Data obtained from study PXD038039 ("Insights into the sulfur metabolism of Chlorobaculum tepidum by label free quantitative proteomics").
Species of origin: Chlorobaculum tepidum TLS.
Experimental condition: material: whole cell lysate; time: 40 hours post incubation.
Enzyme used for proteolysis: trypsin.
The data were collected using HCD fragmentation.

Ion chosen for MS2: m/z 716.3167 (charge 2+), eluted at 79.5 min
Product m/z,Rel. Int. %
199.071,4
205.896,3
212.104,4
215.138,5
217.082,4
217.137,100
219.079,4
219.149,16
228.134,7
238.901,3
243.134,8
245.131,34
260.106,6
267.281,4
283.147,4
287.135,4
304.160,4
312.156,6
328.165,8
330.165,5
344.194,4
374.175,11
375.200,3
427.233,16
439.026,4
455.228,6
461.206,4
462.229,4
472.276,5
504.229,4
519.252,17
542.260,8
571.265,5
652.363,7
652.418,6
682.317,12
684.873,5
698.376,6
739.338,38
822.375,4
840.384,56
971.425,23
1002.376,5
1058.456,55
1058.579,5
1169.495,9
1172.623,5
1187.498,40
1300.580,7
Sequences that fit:
- MLESMTGYGSAER: almost certain
Modifications: none | Molecular formula: C58H94N16O22S2 | Theoretical neutral mass: 1430.6170 Da | Matched intensity: 76% | Backbone bonds with an ion: 11 of 12 | Taxon: Chlorobaculum tepidum | Measured neutral mass: 1430.619 Da
Fragment matches: 304.160 y2+ | 375.200 y3+ | 462.229 y4+ | 519.252 y5+ | 682.317 y6+ | 739.338 y7+ | 840.384 y8+ | 971.425 y9+ | 1058.456 y10+ | 1187.498 y11+ | 1300.580 y12+ | 245.131 b2+ | 374.175 b3+ | 461.206 b4+ | 287.135 y2-NH3+ | 822.375 y8-H2O+ | 1169.495 y11-H2O+ | 217.137 a2+ | 199.071 int. ES-H2O | 215.138 int. LE-CO | 217.082 int. ES | 219.079 int. SM | 243.134 int. LE | 312.156 int. LES-H2O | 330.165 int. LES